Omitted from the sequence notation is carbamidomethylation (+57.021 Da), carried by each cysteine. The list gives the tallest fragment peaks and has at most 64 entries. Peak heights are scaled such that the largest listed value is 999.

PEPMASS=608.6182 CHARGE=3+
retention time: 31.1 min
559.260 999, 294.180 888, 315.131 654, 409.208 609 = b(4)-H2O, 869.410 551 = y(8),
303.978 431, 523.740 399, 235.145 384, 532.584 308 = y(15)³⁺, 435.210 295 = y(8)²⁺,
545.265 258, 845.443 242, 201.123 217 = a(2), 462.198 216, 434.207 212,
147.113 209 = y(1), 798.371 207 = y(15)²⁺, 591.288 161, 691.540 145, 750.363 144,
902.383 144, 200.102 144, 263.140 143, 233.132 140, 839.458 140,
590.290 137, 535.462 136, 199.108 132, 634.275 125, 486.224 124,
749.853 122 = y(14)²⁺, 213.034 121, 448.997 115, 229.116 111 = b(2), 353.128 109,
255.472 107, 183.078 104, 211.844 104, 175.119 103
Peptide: LDPTEGDNLPENHSGTK 90%
Modifications: none
Formula: C75H118N22O31
Backbone bonds with an ion: 4 of 16
Order not fixed by the main ion series: L1-D2, T4-L9, P10-T16

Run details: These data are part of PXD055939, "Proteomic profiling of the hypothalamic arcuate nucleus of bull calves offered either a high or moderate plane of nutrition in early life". The sample analysed here came from Bos taurus. Peptides were generated by digestion with trypsin. Acquisition: HCD on Q Exactive HF.